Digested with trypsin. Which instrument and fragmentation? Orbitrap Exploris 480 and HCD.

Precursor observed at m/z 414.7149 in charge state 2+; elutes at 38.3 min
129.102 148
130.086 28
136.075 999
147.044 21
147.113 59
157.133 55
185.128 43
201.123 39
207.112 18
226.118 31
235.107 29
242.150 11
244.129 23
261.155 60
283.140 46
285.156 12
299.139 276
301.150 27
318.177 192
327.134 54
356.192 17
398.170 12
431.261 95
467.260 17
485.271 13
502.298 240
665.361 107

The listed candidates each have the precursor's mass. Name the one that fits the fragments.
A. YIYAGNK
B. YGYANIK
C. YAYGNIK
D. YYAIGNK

Chosen: D (YYAIGNK). For the b and y ions, the match counts are 4 for A, 2 for B, 5 for C and 8 for D.

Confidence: 99%
Peak labels: 129.102: y1-H2O | 130.086: y1-NH3 | 136.075: imm(Y) | 147.113: y1 | 157.133: internal AI-CO | 185.128: internal AI | 207.112: internal YA-CO | 235.107: internal YA | 242.150: internal AIG | 244.129: y2-NH3 | 261.155: y2 | 285.156: internal IGN | 299.139: a2 | 301.150: y3-NH3 | 318.177: y3 | 327.134: b2 | 356.192: internal AIGN | 398.170: b3 | 431.261: y4 | 485.271: y5-NH3 | 502.298: y5 | 665.361: y6